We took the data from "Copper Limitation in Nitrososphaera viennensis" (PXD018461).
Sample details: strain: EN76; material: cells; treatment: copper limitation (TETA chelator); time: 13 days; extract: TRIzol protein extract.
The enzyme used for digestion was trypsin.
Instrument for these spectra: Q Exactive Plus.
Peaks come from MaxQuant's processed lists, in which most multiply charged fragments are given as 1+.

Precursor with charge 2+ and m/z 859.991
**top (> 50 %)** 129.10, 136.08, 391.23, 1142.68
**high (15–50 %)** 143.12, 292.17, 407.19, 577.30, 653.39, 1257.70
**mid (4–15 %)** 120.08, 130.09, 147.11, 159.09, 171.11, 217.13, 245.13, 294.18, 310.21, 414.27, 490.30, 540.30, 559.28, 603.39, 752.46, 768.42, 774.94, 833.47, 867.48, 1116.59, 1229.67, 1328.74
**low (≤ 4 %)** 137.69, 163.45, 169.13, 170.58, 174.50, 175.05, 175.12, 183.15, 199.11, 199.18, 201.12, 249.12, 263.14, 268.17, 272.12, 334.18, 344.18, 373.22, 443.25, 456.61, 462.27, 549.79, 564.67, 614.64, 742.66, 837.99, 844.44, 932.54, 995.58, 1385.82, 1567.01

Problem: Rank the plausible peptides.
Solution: GIYKDPIVTEIVPFK
Estimated probability: 0.99

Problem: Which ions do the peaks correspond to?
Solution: 391.23: y3, 129.10: y1-H2O, 1142.68: y10, 136.08: Y immonium, 577.30: b5, 292.17: internal YK, 1257.70: y11, 407.19: internal YKD, 143.12: a2, 653.39: internal PIVTEI, 245.13: internal PF, 1328.74: b12, 217.13: internal PF-CO, 294.18: y2, 147.11: y1, 540.30: internal PIVTE, 833.47: y7, 171.11: b2, 490.30: y4, 120.08: F immonium, 1116.59: b10, 130.09: y1-NH3, 774.94: y13²⁺, 1229.67: b11, 559.28: b5-H2O, 603.39: y5, 310.21: internal PIV, 1385.82: y12, 932.54: y8, 373.22: y3-H2O, 334.18: b3, 462.27: b4, 549.79: b10-H2O²⁺, 443.25: internal IVTE, 201.12: internal VT

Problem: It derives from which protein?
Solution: Peptide methionine sulfoxide reductase MsrA (msrA, A0A060HLH1), residues 121 to 135.

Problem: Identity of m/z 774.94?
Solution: That's y13²⁺ at m/z 774.94, in other words the last 13 residues (YKDPIVTEIVPFK), charge 2+.

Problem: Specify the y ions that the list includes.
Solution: y1, y2, y3, y4, y5, y7, y8, y10, y11, y12 and y13.